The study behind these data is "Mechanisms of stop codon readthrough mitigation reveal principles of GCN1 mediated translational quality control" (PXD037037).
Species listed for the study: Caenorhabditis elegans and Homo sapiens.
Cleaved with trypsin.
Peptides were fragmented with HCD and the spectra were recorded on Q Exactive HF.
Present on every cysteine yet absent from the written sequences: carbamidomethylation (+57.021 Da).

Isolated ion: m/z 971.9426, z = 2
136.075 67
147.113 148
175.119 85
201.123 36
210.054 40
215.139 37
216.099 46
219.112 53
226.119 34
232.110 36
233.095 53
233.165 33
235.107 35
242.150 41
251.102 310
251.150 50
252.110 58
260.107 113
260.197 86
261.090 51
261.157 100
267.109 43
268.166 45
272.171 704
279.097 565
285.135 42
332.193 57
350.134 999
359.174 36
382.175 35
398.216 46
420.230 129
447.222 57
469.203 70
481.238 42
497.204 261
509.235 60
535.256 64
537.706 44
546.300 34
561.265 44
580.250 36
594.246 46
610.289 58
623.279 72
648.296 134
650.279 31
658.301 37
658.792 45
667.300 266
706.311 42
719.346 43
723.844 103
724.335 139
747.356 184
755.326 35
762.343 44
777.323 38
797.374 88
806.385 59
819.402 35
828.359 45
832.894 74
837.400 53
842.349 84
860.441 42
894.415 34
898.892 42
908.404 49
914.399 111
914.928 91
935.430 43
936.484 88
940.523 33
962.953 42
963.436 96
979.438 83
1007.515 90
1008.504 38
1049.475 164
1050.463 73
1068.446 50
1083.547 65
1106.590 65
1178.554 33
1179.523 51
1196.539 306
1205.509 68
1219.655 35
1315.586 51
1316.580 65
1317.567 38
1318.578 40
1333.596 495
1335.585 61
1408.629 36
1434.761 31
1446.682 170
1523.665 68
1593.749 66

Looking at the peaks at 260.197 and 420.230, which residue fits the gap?
The gap equals 160.033 and corresponds to cysteine (C) with carbamidomethylation, which has a residue mass of 160.031.

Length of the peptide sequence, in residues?
The peptide has 15 residues.

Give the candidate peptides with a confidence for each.
DYAFIHFNERDDCLK (prob. 0.99)

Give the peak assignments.
136.075 imm(Y)
147.113 y(1)
219.112 internal AF
235.107 internal YA
251.102 a(2)
251.150 internal IH
260.197 y(2)
261.090 b(2)-H2O
279.097 b(2)
285.135 internal HF
350.134 b(3)
382.175 internal YAF
398.216 internal FIH
420.230 y(3)
497.204 b(4)
535.256 y(4)
610.289 b(5)
650.279 y(5)
658.301 y(10)-H2O++
658.792 y(10)-NH3++
667.300 y(10)++
723.844 y(11)++
747.356 b(6)
797.374 y(12)++
806.385 y(6)
832.894 y(13)++
842.349 b(13)++
894.415 b(7)
898.892 b(14)++
935.430 y(7)
963.436 precursor-NH3++
1049.475 y(8)
1179.523 y(9)-NH3
1196.539 y(9)
1315.586 y(10)-H2O
1316.580 y(10)-NH3
1333.596 y(10)
1408.629 b(11)
1446.682 y(11)
1523.665 b(12)
1593.749 y(12)
Probably mixed in: IEEHNTLVFIVSNDANK (2+), giving y(2) 261.157, y(3) 332.193, y(4) 447.222, b(4) 509.235, y(5) 561.265, b(5) 623.279, y(6) 648.296, b(8) 936.484, y(9) 1007.515, b(9) 1083.547, y(10) 1106.590, y(13) 1434.761